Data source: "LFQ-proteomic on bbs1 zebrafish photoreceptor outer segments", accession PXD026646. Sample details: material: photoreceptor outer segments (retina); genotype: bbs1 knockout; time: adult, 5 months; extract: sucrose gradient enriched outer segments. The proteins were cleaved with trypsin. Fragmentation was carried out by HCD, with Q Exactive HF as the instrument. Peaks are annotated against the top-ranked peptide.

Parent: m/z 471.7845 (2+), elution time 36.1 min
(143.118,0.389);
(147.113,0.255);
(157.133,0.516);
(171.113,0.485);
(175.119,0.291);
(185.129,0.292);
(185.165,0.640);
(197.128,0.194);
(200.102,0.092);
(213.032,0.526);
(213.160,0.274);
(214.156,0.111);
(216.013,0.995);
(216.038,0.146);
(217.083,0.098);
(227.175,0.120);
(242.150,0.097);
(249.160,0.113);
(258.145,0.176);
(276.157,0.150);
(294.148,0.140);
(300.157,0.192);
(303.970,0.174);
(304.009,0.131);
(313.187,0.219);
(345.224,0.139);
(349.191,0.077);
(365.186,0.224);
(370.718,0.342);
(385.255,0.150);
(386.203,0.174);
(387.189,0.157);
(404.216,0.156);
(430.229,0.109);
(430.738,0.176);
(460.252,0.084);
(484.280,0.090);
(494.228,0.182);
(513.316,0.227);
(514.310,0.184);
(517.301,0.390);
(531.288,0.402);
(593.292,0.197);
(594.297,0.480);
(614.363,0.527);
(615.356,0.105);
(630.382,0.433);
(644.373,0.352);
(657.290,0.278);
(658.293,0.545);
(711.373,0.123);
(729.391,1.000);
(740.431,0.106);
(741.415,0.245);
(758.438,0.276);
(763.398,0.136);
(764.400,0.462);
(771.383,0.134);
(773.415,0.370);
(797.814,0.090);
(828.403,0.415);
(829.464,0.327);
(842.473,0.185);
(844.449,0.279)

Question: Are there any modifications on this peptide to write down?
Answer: No modifications to list.

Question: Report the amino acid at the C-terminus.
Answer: K = lysine.

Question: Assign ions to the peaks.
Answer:
a(2): 157.133
y(5): 630.382
y(4): 517.301
y(6)-H2O²⁺: 370.718
y(7): 829.464
b(2): 185.129
y(6): 758.438
y(1): 147.113
y(6)-NH3: 741.415
b(3): 313.187
y(2)-H2O: 258.145
y(3)-H2O: 386.203
y(3)-NH3: 387.189
y(3): 404.216
y(2): 276.157
y(6)-H2O: 740.431
int IIQE: 484.280

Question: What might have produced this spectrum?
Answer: {"LAQIIQEK": "95%"}
Likely interfering peptide: VLDTGAPIR/2 at m/z 471.27, with y(1) 175.119, b(2) 213.160, y(3) 385.255, y(5) 513.316, y(6) 614.363, y(7) 729.391, y(8) 842.473